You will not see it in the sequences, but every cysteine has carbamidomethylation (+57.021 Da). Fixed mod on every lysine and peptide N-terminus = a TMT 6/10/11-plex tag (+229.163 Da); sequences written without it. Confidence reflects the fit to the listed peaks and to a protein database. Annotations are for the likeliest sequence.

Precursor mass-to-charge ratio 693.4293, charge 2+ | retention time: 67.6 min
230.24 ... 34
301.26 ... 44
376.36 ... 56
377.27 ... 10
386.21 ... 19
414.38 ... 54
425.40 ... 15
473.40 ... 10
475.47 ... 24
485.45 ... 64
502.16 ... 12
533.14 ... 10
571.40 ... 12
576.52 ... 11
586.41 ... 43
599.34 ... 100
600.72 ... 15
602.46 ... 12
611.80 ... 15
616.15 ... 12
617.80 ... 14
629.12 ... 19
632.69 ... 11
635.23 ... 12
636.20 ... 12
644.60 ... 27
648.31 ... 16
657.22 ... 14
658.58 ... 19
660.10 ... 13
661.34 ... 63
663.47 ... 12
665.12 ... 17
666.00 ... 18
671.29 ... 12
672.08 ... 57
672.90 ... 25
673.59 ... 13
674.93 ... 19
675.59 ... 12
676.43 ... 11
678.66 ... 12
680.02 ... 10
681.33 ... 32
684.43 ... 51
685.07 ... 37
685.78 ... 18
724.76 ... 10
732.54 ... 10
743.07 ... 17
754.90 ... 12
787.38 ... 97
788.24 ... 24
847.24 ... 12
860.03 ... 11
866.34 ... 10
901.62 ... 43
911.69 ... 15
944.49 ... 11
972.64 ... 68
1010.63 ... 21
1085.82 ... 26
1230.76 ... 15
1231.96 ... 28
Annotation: 376.36 -> y1, 475.47 -> y2, 576.52 -> y3, 787.38 -> y5, 901.62 -> y6, 972.64 -> y7, 1085.82 -> y8, 301.26 -> b1, 414.38 -> b2, 485.45 -> b3, 599.34 -> b4, 911.69 -> b7, 1010.63 -> b8, 684.43 -> precursor-H2O^2+, 377.27 -> y1 isotope, 788.24 -> y5 isotope
Match: AIANPNTVK (confident)
Monoisotopic mass: 1384.8444 Da
Protein match: Cullin-associated NEDD8-dissociated protein 1 (PAPYR_1660, A0ABQ8UUC3)

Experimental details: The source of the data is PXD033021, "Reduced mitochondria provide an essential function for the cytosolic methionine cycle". Organism: Paratrimastix pyriformis. Recorded for this sample: material: cells; tmt channels: differential centrifugation subcellular fractions (LOPIT). Cleavage enzyme: trypsin. Spectra were recorded on Orbitrap Fusion using CID fragmentation. Fragments were measured at unit resolution, so match them within 0.5 m/z.